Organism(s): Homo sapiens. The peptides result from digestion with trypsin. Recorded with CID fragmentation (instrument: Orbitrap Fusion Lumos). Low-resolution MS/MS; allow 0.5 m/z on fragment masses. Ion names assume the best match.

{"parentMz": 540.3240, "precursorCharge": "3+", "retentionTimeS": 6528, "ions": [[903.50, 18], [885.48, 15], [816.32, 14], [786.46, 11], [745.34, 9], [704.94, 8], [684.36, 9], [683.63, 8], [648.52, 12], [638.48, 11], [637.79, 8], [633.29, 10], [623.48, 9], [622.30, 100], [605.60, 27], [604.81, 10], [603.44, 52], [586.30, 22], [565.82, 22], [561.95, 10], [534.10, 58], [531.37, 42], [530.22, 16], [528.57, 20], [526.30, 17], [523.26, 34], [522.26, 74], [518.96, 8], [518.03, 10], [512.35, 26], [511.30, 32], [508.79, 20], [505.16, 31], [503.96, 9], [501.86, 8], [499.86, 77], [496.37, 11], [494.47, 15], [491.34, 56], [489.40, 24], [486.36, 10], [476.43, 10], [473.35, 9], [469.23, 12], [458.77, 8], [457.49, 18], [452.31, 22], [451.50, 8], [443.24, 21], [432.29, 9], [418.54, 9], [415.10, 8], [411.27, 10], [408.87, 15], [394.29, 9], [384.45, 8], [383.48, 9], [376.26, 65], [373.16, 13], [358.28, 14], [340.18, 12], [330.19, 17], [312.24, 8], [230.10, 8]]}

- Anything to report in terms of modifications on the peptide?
  Yes. The peptide carries the following: a TMT 6/10/11-plex tag on the N-terminus, carbamidomethylation on C2 and a TMT 6/10/11-plex tag on K10.

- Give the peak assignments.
  y1-18 = 358.28, y1 = 376.26, b5^2 = 408.87, b6^2 = 452.31, y2 = 489.40, a2 = 491.34, y7^2 = 494.47, b7-18^2 = 499.86, b7^2 = 508.79, b8^2 = 565.82, y3 = 603.44, b9^2 = 622.30, b4 = 745.34, b5 = 816.32, b6 = 903.50

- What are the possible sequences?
  (+229.16)-EC(+57.02)ILASLNIK(+229.16) (probable, 95%); alternatively (+229.16)-NVPFSELNLK(+229.16) (outside chance, 5%)
Another sequence also explains some of the peaks.

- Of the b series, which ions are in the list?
  b4, b5, b6, b7, b8 and b9.